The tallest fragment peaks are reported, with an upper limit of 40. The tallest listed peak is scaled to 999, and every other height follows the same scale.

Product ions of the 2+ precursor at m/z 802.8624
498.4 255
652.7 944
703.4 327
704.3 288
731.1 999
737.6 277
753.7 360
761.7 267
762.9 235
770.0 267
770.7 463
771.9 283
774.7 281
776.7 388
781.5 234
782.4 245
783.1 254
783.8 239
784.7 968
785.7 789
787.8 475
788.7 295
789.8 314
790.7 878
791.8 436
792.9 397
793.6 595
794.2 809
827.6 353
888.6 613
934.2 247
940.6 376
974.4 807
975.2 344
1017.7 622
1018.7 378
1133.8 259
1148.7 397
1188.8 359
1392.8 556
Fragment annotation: y4 at 498.4 | y7 +DQF at 888.6 | y8 +E at 1017.7 | y9 +M at 1148.7 | y11 +DE at 1392.8 | y12²⁺ +L at 753.7 | p-H2O²⁺ at 794.2 | y8+i at 1018.7
Likeliest peptide: VLDEMEDQFTSYK
P(correct): 0.99
Modifications: none
Error: +1.7 ppm
Share of listed intensity explained: 22%
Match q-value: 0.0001
Order taken from the database: D3-E4, D7-F9, T10-K13

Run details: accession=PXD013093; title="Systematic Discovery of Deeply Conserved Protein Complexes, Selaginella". Source species: Selaginella moellendorffii. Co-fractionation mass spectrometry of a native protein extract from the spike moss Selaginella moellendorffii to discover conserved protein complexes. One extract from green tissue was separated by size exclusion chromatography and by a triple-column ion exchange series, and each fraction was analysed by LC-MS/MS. Sample details: run type: fraction series; material: green tissue; extract: native protein extract, size exclusion chromatography; fraction: SEC fraction 20. Enzyme: trypsin. The instrument used was Orbitrap Fusion Lumos. MS2 resolution: low (0.5 m/z tolerance).